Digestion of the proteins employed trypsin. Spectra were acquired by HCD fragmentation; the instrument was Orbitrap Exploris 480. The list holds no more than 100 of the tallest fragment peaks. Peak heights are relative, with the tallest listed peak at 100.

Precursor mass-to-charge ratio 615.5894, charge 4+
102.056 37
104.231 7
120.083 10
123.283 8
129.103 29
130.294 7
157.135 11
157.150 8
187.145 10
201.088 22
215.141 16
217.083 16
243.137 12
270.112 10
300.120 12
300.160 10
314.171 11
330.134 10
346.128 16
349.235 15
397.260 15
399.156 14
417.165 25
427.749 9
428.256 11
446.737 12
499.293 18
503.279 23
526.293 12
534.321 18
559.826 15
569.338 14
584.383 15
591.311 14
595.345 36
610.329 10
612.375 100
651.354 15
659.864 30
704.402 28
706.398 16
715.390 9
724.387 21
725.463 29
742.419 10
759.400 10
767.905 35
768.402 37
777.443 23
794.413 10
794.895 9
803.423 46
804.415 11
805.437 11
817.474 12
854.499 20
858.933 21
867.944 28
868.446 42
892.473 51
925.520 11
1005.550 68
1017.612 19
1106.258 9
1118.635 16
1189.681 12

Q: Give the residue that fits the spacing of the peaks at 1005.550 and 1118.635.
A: The gap amounts to 113.085; the matching residue is leucine or isoleucine (L/I) at residue mass 113.084.

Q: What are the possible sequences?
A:
#1 AKELGLIEASEEAILDATAHHLK (prob. 98%)

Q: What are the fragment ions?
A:
102.056	imm. E
129.103	y1-H2O
201.088	internal EA
215.141	internal EL-CO
217.083	internal SE
243.137	internal EL
300.160	internal ELG
330.134	internal EEA
346.128	internal SEE
397.260	y3
417.165	internal EASE
427.749	b8^2
428.256	internal KELG
446.737	y8^2
499.293	b5
503.279	y9^2
534.321	y4
559.826	y10^2
584.383	a6
595.345	y11^2
612.375	b6
651.354	y12-NH3^2
659.864	y12^2
706.398	y6
715.390	y13-H2O^2
724.387	y13^2
725.463	b7
759.400	y14-NH3^2
767.905	y14^2
768.402	y14^2 13C
777.443	y7
794.413	y15-H2O^2
794.895	y15-NH3^2
803.423	y15^2
854.499	b8
858.933	y16-H2O^2
867.944	y16^2
868.446	y16^2 13C
892.473	y8
1005.550	y9
1118.635	y10
1189.681	y11

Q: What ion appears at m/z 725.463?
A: Assignment for m/z 725.463: b7, i.e. the first 7 residues (AKELGLI), charge 1+.